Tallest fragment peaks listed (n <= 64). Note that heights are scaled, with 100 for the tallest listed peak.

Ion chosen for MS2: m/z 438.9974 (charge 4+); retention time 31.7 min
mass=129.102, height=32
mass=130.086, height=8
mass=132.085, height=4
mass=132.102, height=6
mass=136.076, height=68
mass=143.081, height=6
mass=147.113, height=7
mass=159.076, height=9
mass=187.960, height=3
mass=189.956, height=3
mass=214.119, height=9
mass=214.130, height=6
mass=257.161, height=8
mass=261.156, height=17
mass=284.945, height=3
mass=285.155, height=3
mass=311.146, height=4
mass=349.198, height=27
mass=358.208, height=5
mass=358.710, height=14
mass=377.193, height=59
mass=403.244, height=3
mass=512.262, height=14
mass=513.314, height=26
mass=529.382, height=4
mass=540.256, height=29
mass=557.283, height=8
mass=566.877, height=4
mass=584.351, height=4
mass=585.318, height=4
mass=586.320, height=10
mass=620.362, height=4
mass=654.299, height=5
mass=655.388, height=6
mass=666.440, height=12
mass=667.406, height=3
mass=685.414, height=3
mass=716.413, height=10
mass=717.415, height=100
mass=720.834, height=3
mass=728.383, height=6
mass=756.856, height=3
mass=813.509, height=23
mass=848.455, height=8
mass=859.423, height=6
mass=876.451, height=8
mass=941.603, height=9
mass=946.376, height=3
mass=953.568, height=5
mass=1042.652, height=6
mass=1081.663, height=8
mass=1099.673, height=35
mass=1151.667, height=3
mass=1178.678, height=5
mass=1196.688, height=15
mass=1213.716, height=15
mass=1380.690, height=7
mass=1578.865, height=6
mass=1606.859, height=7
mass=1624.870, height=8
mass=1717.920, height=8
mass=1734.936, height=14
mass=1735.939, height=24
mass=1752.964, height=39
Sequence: RGYYNGTKFHRIIK (prob. 99%)
Modified residues: none | Formula: C81H125N25O19 | Theoretical neutral mass: 1751.9584 Da | Error: +1.2 ppm | Intensity explained: 58% | Backbone bonds with an ion: 11 of 13 | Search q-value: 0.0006 | Organism: Homo sapiens | Stretches of unproven order: R1-G2
Peak annotations:
y1-18 129.102
y1-17 130.086
Imm-Y 136.076
y1 147.113
int GT 159.076
b2 214.130
a3 349.198
b3 377.193
a4 512.262
y8-17^2 513.314
y4 529.382
b4 540.256
b5 654.299
y5 666.440
y6 813.509
y7 941.603
y8 1042.652
y9-18 1081.663
y9 1099.673
y10-17 1196.688
y10 1213.716
b11 1380.690
y13-18 1578.865
b13 1606.859
prec 1752.964

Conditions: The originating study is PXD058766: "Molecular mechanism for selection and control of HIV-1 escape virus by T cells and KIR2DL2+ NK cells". The study's record names Homo sapiens and Human immunodeficiency virus 1. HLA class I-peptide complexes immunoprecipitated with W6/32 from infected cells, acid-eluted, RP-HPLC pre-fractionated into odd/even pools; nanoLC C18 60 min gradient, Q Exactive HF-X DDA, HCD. Recorded for this sample: strain: CD4.221-C*12:02; material: B lymphoblastoid cells; treatment: HIV-1 NL4-3 PolV472A infection; genotype: virus Pol V472A mutant; time: 3 days post infection; extract: HLA class I peptides (W6/32 immunoprecipitation); fraction: even fraction pool. The experiment did not involve protease digestion of the sample.